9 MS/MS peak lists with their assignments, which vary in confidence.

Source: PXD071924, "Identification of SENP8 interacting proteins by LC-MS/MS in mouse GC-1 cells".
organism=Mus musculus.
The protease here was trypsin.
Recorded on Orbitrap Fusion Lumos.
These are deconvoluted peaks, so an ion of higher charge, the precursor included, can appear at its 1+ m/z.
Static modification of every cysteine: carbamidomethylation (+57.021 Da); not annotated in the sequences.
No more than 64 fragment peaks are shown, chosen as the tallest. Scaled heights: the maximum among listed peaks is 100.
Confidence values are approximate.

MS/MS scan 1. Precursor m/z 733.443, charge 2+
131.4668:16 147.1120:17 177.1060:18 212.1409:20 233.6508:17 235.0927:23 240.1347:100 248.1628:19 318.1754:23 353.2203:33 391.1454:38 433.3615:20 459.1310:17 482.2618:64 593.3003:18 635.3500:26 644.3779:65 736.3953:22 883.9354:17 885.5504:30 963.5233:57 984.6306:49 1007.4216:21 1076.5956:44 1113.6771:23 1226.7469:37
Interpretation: [Delta:H(2)C(2)]-VNLEVIKPWITK
How sure: favoured
Peak identities:
131.4668 16 unassigned
147.1120 17 y1
177.1060 18 unassigned
212.1409 20 a2
233.6508 17 unassigned
235.0927 23 unassigned
240.1347 100 b2
248.1628 19 y2
318.1754 23 unassigned
353.2203 33 b3
391.1454 38 unassigned
433.3615 20 unassigned
459.1310 17 unassigned
482.2618 64 b4
593.3003 18 unassigned
635.3500 26 unassigned
644.3779 65 y5
736.3953 22 unassigned
883.9354 17 unassigned
885.5504 30 y7
963.5233 57 unassigned
984.6306 49 y8
1007.4216 21 unassigned
1076.5956 44 unassigned
1113.6771 23 y9
1226.7469 37 y10

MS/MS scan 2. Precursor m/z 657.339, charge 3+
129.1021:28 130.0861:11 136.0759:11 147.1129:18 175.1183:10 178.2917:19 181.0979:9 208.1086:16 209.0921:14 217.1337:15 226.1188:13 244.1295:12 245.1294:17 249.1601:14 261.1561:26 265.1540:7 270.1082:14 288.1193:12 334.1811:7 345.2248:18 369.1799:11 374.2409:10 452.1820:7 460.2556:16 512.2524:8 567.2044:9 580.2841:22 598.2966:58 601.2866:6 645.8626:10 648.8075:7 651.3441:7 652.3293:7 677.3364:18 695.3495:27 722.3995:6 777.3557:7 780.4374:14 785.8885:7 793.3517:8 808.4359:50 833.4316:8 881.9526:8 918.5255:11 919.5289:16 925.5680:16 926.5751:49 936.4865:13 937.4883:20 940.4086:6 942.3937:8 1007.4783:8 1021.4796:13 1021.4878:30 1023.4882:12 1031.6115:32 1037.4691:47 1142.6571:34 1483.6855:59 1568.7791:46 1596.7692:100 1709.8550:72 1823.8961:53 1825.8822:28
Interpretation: QPEDD[Dehydrated]LFDRLNTGILNK
How sure: uncertain
Close rivals: QPED[Dehydrated]DLFDRLNTGILNK [uncertain]
The peaks do not settle the modification site.
Peak identities (top candidate):
129.1021 28 y1-18
130.0861 11 y1-17
136.0759 11 unassigned
147.1129 18 y1
175.1183 10 unassigned
178.2917 19 unassigned
181.0979 9 unassigned
208.1086 16 b2-18
209.0921 14 b2-17
217.1337 15 unassigned
226.1188 13 b2
244.1295 12 y2-17
245.1294 17 unassigned
249.1601 14 unassigned
261.1561 26 y2
265.1540 7 unassigned
270.1082 14 unassigned
288.1193 12 unassigned
334.1811 7 unassigned
345.2248 18 unassigned
369.1799 11 unassigned
374.2409 10 y3
452.1820 7 b4-18
460.2556 16 unassigned
512.2524 8 unassigned
567.2044 9 b5
580.2841 22 unassigned
598.2966 58 unassigned
601.2866 6 unassigned
645.8626 10 y11(2+)
648.8075 7 unassigned
651.3441 7 unassigned
652.3293 7 unassigned
677.3364 18 unassigned
695.3495 27 unassigned
722.3995 6 unassigned
777.3557 7 unassigned
780.4374 14 unassigned
785.8885 7 unassigned
793.3517 8 unassigned
808.4359 50 unassigned
833.4316 8 unassigned
881.9526 8 unassigned
918.5255 11 unassigned
919.5289 16 unassigned
925.5680 16 unassigned
926.5751 49 unassigned
936.4865 13 unassigned
937.4883 20 unassigned
940.4086 6 unassigned
942.3937 8 b8
1007.4783 8 unassigned
1021.4796 13 unassigned
1021.4878 30 unassigned
1023.4882 12 unassigned
1031.6115 32 unassigned
1037.4691 47 unassigned
1142.6571 34 unassigned
1483.6855 59 b13
1568.7791 46 a14
1596.7692 100 b14
1709.8550 72 b15
1823.8961 53 b16
1825.8822 28 unassigned

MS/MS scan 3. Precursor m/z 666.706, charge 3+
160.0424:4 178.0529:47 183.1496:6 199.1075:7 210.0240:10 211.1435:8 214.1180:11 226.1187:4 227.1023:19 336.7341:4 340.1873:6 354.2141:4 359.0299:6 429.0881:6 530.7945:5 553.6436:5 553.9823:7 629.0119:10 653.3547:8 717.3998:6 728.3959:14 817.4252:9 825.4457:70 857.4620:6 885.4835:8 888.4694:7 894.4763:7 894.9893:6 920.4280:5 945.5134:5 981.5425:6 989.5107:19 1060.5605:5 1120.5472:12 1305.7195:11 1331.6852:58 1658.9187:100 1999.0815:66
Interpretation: LPEPQKPQVK[Formyl]PPEDIVR
How sure: uncertain
Peak identities:
160.0424 4 unassigned
178.0529 47 unassigned
183.1496 6 a2
199.1075 7 internal PE-28
210.0240 10 unassigned
211.1435 8 b2
214.1180 11 unassigned
226.1187 4 internal PQ
227.1023 19 internal PE
336.7341 4 unassigned
340.1873 6 b3
354.2141 4 internal PQK
359.0299 6 unassigned
429.0881 6 unassigned
530.7945 5 unassigned
553.6436 5 y14(3+)
553.9823 7 y14(3+)+i
629.0119 10 y16(3+)
653.3547 8 y11(2+)
717.3998 6 y12(2+)
728.3959 14 y6
817.4252 9 unassigned
825.4457 70 y7
857.4620 6 unassigned
885.4835 8 y15-18(2+)
888.4694 7 unassigned
894.4763 7 y15(2+)
894.9893 6 unassigned
920.4280 5 unassigned
945.5134 5 unassigned
981.5425 6 y8
989.5107 19 unassigned
1060.5605 5 unassigned
1120.5472 12 unassigned
1305.7195 11 y11
1331.6852 58 unassigned
1658.9187 100 y14
1999.0815 66 unassigned

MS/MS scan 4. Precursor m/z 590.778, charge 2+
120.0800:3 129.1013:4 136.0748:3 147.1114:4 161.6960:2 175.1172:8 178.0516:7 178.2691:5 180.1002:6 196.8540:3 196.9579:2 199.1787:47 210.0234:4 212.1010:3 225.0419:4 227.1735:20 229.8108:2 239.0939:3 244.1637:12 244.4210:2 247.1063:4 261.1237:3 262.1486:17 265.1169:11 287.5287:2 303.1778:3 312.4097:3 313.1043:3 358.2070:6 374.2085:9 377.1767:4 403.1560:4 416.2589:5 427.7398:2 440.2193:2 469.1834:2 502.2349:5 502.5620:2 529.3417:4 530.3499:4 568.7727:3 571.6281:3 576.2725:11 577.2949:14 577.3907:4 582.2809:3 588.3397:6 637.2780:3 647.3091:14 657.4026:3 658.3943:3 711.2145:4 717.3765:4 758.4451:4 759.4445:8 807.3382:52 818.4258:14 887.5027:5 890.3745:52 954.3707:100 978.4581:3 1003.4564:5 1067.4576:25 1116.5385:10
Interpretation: IIM[Oxidation]CAW[Dioxidation]NPK
How sure: probable
Molecular formula: C51H81N13O15S2
Calculated mass: 1179.5417 Da
Matched intensity: 62%
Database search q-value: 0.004
Source protein: Thymidylate synthase (Tyms, P07607)
Residues: 171-179
Protein's organism: Mus musculus
Residues whose order the peaks leave open: none
Peak identities:
120.0800 3 unassigned
129.1013 4 y1-18
136.0748 3 unassigned
147.1114 4 y1
161.6960 2 unassigned
175.1172 8 unassigned
178.0516 7 unassigned
178.2691 5 unassigned
180.1002 6 unassigned
196.8540 3 unassigned
196.9579 2 unassigned
199.1787 47 a2
210.0234 4 unassigned
212.1010 3 internal NP
225.0419 4 unassigned
227.1735 20 b2
229.8108 2 unassigned
239.0939 3 unassigned
244.1637 12 y2
244.4210 2 unassigned
247.1063 4 unassigned
261.1237 3 internal IM[Oxidation]
262.1486 17 unassigned
265.1169 11 unassigned
287.5287 2 unassigned
303.1778 3 unassigned
312.4097 3 unassigned
313.1043 3 unassigned
358.2070 6 y3
374.2085 9 b3
377.1767 4 unassigned
403.1560 4 unassigned
416.2589 5 unassigned
427.7398 2 unassigned
440.2193 2 unassigned
469.1834 2 unassigned
502.2349 5 unassigned
502.5620 2 unassigned
529.3417 4 unassigned
530.3499 4 unassigned
568.7727 3 unassigned
571.6281 3 unassigned
576.2725 11 y4
577.2949 14 unassigned
577.3907 4 unassigned
582.2809 3 unassigned
588.3397 6 unassigned
637.2780 3 unassigned
647.3091 14 y5
657.4026 3 unassigned
658.3943 3 unassigned
711.2145 4 unassigned
717.3765 4 unassigned
758.4451 4 unassigned
759.4445 8 unassigned
807.3382 52 y6
818.4258 14 unassigned
887.5027 5 unassigned
890.3745 52 y7-64
954.3707 100 y7
978.4581 3 unassigned
1003.4564 5 y8-64
1067.4576 25 y8
1116.5385 10 unassigned

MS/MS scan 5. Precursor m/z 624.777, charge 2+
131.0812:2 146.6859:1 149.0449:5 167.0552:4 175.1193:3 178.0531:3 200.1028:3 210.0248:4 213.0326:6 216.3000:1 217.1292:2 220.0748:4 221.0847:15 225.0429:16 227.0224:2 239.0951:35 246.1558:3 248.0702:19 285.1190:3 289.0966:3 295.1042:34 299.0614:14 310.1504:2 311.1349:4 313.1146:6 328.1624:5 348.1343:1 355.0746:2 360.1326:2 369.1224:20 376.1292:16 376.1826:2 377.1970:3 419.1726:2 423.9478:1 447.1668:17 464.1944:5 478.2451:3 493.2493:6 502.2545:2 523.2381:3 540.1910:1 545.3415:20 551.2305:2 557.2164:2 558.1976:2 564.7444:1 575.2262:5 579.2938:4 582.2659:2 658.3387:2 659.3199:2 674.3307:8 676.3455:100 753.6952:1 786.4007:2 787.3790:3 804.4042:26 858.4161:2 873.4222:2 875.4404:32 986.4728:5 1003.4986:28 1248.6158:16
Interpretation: SCQAQP[Oxidation]T[Dehydrated]TMAR
How sure: outside chance
Close rivals: SCQAQPT[Dehydrated]TM[Oxidation]AR [outside chance]; SCQAQPTT[Dehydrated]M[Oxidation]AR [outside chance]
The peaks do not settle the modification site.
Peak identities (top candidate):
131.0812 2 unassigned
146.6859 1 unassigned
149.0449 5 unassigned
167.0552 4 unassigned
175.1193 3 y1
178.0531 3 unassigned
200.1028 3 unassigned
210.0248 4 unassigned
213.0326 6 unassigned
216.3000 1 unassigned
217.1292 2 unassigned
220.0748 4 a2
221.0847 15 unassigned
225.0429 16 unassigned
227.0224 2 unassigned
239.0951 35 unassigned
246.1558 3 y2
248.0702 19 b2
285.1190 3 unassigned
289.0966 3 unassigned
295.1042 34 unassigned
299.0614 14 unassigned
310.1504 2 unassigned
311.1349 4 unassigned
313.1146 6 unassigned
328.1624 5 unassigned
348.1343 1 a3
355.0746 2 unassigned
360.1326 2 unassigned
369.1224 20 unassigned
376.1292 16 b3
376.1826 2 unassigned
377.1970 3 y3
419.1726 2 a4
423.9478 1 unassigned
447.1668 17 b4
464.1944 5 unassigned
478.2451 3 y4
493.2493 6 unassigned
502.2545 2 unassigned
523.2381 3 unassigned
540.1910 1 unassigned
545.3415 20 unassigned
551.2305 2 unassigned
557.2164 2 b5-18
558.1976 2 b5-17
564.7444 1 unassigned
575.2262 5 b5
579.2938 4 unassigned
582.2659 2 unassigned
658.3387 2 unassigned
659.3199 2 unassigned
674.3307 8 y6
676.3455 100 unassigned
753.6952 1 unassigned
786.4007 2 unassigned
787.3790 3 unassigned
804.4042 26 unassigned
858.4161 2 unassigned
873.4222 2 y8
875.4404 32 unassigned
986.4728 5 unassigned
1003.4986 28 unassigned
1248.6158 16 unassigned

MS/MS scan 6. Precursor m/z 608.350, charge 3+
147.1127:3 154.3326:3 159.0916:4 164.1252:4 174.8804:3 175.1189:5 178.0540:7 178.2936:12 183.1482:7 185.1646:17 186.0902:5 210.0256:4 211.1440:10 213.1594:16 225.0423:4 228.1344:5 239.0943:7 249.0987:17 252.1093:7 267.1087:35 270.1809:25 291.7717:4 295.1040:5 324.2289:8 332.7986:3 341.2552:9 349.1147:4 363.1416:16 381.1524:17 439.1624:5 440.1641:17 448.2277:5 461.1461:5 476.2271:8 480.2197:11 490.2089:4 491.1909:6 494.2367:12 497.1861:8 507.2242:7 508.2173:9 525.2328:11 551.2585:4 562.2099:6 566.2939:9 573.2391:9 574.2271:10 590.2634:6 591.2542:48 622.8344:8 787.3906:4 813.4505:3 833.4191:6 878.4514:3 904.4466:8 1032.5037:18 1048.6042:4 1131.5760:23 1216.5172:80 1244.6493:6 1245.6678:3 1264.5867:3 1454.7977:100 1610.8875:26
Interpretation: VLGVPIIVQASQAEKN[Deamidated]R
How sure: favoured
Close rivals: VLGVPIIVQASQ[Deamidated]AEKNR [outside chance]
The peaks do not settle the modification site.
Source protein: RNA-binding protein 39 (Rbm39, Q8VH51)
Residues: 218-234
Protein's organism: Mus musculus
Peak identities (top candidate):
147.1127 3 unassigned
154.3326 3 unassigned
159.0916 4 unassigned
164.1252 4 unassigned
174.8804 3 unassigned
175.1189 5 y1
178.0540 7 unassigned
178.2936 12 unassigned
183.1482 7 unassigned
185.1646 17 a2
186.0902 5 unassigned
210.0256 4 unassigned
211.1440 10 unassigned
213.1594 16 b2
225.0423 4 unassigned
228.1344 5 unassigned
239.0943 7 unassigned
249.0987 17 unassigned
252.1093 7 unassigned
267.1087 35 unassigned
270.1809 25 b3
291.7717 4 unassigned
295.1040 5 unassigned
324.2289 8 internal PII
332.7986 3 unassigned
341.2552 9 unassigned
349.1147 4 unassigned
363.1416 16 unassigned
381.1524 17 unassigned
439.1624 5 unassigned
440.1641 17 unassigned
448.2277 5 unassigned
461.1461 5 unassigned
476.2271 8 unassigned
480.2197 11 unassigned
490.2089 4 unassigned
491.1909 6 unassigned
494.2367 12 unassigned
497.1861 8 unassigned
507.2242 7 unassigned
508.2173 9 unassigned
525.2328 11 unassigned
551.2585 4 unassigned
562.2099 6 unassigned
566.2939 9 y10(2+)
573.2391 9 unassigned
574.2271 10 unassigned
590.2634 6 unassigned
591.2542 48 unassigned
622.8344 8 y11(2+)
787.3906 4 unassigned
813.4505 3 unassigned
833.4191 6 y7
878.4514 3 unassigned
904.4466 8 y8
1032.5037 18 y9
1048.6042 4 unassigned
1131.5760 23 y10
1216.5172 80 unassigned
1244.6493 6 y11
1245.6678 3 unassigned
1264.5867 3 unassigned
1454.7977 100 y13
1610.8875 26 y15

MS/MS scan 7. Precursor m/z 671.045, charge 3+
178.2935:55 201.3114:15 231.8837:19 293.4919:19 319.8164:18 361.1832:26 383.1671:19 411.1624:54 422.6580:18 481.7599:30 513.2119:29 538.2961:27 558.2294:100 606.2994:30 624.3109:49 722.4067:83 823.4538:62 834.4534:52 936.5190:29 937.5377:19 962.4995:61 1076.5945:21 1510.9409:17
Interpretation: [Delta:H(2)C(2)]-RQPESPLQLLTPTYITK
How sure: outside chance
Peak identities:
178.2935 55 unassigned
201.3114 15 unassigned
231.8837 19 unassigned
293.4919 19 unassigned
319.8164 18 unassigned
361.1832 26 b6(2+)
383.1671 19 unassigned
411.1624 54 unassigned
422.6580 18 unassigned
481.7599 30 b8(2+)
513.2119 29 unassigned
538.2961 27 b9(2+)
558.2294 100 unassigned
606.2994 30 b5-18
624.3109 49 b5
722.4067 83 y6
823.4538 62 y7
834.4534 52 b7
936.5190 29 unassigned
937.5377 19 unassigned
962.4995 61 b8
1076.5945 21 unassigned
1510.9409 17 unassigned

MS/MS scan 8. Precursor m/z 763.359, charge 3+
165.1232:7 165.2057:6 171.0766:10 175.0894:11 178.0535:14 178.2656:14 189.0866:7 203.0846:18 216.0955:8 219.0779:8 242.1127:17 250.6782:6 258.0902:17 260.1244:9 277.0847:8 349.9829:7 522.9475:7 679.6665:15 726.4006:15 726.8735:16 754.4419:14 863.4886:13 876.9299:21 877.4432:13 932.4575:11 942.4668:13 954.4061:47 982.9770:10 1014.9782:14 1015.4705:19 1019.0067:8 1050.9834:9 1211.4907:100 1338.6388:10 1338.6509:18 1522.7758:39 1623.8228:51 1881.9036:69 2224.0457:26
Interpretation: STAM[Oxidation]EETAIW[Dioxidation]EQHTVTLHR
How sure: uncertain
Peak identities:
165.1232 7 unassigned
165.2057 6 unassigned
171.0766 10 b2-18
175.0894 11 unassigned
178.0535 14 unassigned
178.2656 14 unassigned
189.0866 7 b2
203.0846 18 unassigned
216.0955 8 unassigned
219.0779 8 unassigned
242.1127 17 b3-18
250.6782 6 unassigned
258.0902 17 unassigned
260.1244 9 b3
277.0847 8 unassigned
349.9829 7 unassigned
522.9475 7 unassigned
679.6665 15 unassigned
726.4006 15 unassigned
726.8735 16 unassigned
754.4419 14 unassigned
863.4886 13 y7
876.9299 21 y14(2+)
877.4432 13 unassigned
932.4575 11 y15-18(2+)
942.4668 13 unassigned
954.4061 47 unassigned
982.9770 10 y16-64(2+)
1014.9782 14 y16(2+)
1015.4705 19 unassigned
1019.0067 8 unassigned
1050.9834 9 unassigned
1211.4907 100 unassigned
1338.6388 10 unassigned
1338.6509 18 y10
1522.7758 39 y12
1623.8228 51 y13
1881.9036 69 y15
2224.0457 26 unassigned

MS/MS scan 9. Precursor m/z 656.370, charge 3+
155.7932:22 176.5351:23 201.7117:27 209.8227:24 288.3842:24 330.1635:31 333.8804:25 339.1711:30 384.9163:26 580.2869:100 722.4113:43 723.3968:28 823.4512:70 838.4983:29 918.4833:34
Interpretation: RQPE[Dehydrated]SPLQLLTPTYITK
How sure: outside chance
Close rivals: RQPES[Dehydrated]PLQLLTPTYITK [outside chance]
The peaks do not settle the modification site.
Peak identities (top candidate):
155.7932 22 unassigned
176.5351 23 unassigned
201.7117 27 unassigned
209.8227 24 unassigned
288.3842 24 unassigned
330.1635 31 unassigned
333.8804 25 unassigned
339.1711 30 b6(2+)
384.9163 26 unassigned
580.2869 100 b5
722.4113 43 y6
723.3968 28 unassigned
823.4512 70 unassigned
838.4983 29 unassigned
918.4833 34 b8